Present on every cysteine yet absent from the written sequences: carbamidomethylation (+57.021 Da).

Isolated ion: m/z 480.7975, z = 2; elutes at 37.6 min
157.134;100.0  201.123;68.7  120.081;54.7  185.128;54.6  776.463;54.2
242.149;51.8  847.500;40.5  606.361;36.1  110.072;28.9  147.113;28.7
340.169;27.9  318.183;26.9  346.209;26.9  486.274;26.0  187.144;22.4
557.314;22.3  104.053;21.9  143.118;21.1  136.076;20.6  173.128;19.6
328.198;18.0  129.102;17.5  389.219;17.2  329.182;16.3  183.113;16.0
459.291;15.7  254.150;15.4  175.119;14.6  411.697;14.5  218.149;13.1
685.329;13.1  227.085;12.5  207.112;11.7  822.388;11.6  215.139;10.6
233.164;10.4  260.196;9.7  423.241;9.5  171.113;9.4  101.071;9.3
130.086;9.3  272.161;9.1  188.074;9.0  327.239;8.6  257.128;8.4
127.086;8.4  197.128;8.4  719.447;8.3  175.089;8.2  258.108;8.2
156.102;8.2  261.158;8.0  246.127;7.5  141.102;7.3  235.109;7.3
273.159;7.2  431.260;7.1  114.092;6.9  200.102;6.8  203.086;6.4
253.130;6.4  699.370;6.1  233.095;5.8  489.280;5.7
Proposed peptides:
1. LAGLFIQAK 99%
Modified residues: none | Molecular formula: C46H77N11O11 | Mass error: +0.0 ppm | Matched intensity: 60% | Termini: one end was not made by the enzyme
Identified fragments:
157.134;100.0(a2)  201.123;68.7(y2-NH3)  120.081;54.7(immonium F)  185.128;54.6(b2)  776.463;54.2(y7)
242.149;51.8(b3)  847.500;40.5(y8)  606.361;36.1(y5)  110.072;28.9(none)  147.113;28.7(y1)
340.169;27.9(none)  318.183;26.9(GLF internal)  346.209;26.9(y3)  486.274;26.0(none)  187.144;22.4(none)
557.314;22.3(none)  104.053;21.9(none)  143.118;21.1(GL-CO internal)  136.076;20.6(none)  173.128;19.6(none)
328.198;18.0(y3-H2O)  129.102;17.5(y1-H2O)  389.219;17.2(FIQ internal)  329.182;16.3(y3-NH3)  183.113;16.0(none)
459.291;15.7(y4)  254.150;15.4(none)  175.119;14.6(none)  411.697;14.5(none)  218.149;13.1(y2)
685.329;13.1(none)  227.085;12.5(none)  207.112;11.7(none)  822.388;11.6(none)  215.139;10.6(none)
233.164;10.4(LF-CO internal)  260.196;9.7(none)  423.241;9.5(none)  171.113;9.4(GL internal)  101.071;9.3(immonium Q)
130.086;9.3(y1-NH3)  272.161;9.1(none)  188.074;9.0(none)  327.239;8.6(none)  257.128;8.4(none)
127.086;8.4(none)  197.128;8.4(none)  719.447;8.3(y6)  175.089;8.2(none)  258.108;8.2(none)
156.102;8.2(none)  261.158;8.0(LF internal)  246.127;7.5(none)  141.102;7.3(none)  235.109;7.3(none)
273.159;7.2(none)  431.260;7.1(none)  114.092;6.9(none)  200.102;6.8(QA internal)  203.086;6.4(none)
253.130;6.4(none)  699.370;6.1(none)  233.095;5.8(none)  489.280;5.7(none)

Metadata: The enzyme used for digestion was trypsin. The spectra come from Q Exactive HF, and fragmentation was by HCD.